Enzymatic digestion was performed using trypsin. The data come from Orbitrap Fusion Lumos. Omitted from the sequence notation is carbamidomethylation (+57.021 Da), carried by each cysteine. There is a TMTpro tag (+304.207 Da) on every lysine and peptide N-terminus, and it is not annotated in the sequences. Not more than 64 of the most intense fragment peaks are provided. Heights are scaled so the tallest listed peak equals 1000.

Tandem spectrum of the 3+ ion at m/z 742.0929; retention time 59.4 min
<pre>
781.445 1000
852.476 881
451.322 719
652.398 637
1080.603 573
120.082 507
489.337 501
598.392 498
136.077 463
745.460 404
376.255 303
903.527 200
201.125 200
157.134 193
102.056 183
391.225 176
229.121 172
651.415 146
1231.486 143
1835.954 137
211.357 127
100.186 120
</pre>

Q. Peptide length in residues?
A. Number of residues: 14.

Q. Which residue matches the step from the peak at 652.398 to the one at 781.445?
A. The spacing comes out at 129.047. That corresponds to glutamate (E), residue mass 129.043.

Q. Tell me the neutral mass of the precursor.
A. 2223.257 Da, the result of (m/z minus 1.00728) times 3.

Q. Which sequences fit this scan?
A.
* ALYEALDLQSAFFK (confident, 99%)

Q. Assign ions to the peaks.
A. 102.056 = imm E, 120.082 = imm F, 136.077 = imm Y, 201.125 = internal LD-CO, 229.121 = internal LD, 376.255 = b1, 451.322 = y1, 489.337 = b2, 598.392 = y2, 652.398 = b3, 745.460 = y3, 781.445 = b4, 852.476 = b5, 903.527 = y5, 1080.603 = b7

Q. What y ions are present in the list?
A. y1, y2, y3 and y5.